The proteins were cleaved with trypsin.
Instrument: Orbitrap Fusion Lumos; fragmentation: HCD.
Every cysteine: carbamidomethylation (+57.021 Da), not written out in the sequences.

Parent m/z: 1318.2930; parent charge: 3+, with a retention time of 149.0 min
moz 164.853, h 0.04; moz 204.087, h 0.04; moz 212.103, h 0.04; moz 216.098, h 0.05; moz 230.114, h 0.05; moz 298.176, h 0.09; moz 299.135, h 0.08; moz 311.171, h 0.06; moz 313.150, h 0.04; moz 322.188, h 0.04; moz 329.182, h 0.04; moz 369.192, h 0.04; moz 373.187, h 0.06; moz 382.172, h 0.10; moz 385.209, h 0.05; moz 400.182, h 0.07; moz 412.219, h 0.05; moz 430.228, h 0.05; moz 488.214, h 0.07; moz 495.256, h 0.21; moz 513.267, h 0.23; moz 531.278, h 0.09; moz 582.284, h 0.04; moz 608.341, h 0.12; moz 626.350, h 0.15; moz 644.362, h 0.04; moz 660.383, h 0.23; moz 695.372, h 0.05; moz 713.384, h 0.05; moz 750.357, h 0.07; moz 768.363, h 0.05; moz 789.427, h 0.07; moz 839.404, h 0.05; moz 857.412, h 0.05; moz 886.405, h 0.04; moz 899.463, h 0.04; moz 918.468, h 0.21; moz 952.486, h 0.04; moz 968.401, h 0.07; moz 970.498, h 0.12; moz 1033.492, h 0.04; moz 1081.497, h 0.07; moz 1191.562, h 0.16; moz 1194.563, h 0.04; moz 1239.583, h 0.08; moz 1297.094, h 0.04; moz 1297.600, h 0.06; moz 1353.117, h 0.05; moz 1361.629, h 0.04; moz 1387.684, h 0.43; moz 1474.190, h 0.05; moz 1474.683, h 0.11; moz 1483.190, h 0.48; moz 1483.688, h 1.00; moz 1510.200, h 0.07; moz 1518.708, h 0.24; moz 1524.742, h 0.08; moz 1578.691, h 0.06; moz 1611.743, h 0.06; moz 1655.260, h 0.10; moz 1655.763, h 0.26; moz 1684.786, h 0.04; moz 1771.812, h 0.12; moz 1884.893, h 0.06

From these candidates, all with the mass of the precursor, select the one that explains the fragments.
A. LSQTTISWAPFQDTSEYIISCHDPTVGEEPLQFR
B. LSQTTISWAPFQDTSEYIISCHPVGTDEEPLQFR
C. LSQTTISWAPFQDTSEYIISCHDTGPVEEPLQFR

B - LSQTTISWAPFQDTSEYIISCHPVGTDEEPLQFR.

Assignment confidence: 99%
Ions assigned: y2 (322.188) | y5 (660.383) | y6 (789.427) | y7 (918.468) | y8 (1033.492) | y10 (1191.562) | y12 (1387.684) | y13 (1524.742) | y14 (1684.786) | y15 (1771.812) | y15^2 (886.405) | y16 (1884.893) | y21^2 (1239.583) | y22^2 (1297.094) | y25^2 (1483.190) | y26^2 (1518.708) | y27^2 (1611.743) | y28^2 (1655.260) | b3 (329.182) | b4 (430.228) | b5 (531.278) | b6 (644.362) | y25-18^2 (1474.190) | y25-17^2 (1474.683) | y26-17^2 (1510.200) | b3-18 (311.171) | b4-18 (412.219) | b5-18 (513.267) | b6-18 (626.350) | b7-18 (713.384) | b8-18 (899.463) | b9-18 (970.498) | internal QT-18 (212.103) | internal SQ (216.098) | internal QT (230.114) | internal PFQ (373.187) | internal PFQD (488.214) | y22^2 13C (1297.600) | y25^2 13C (1483.688) | y28^2 13C (1655.763)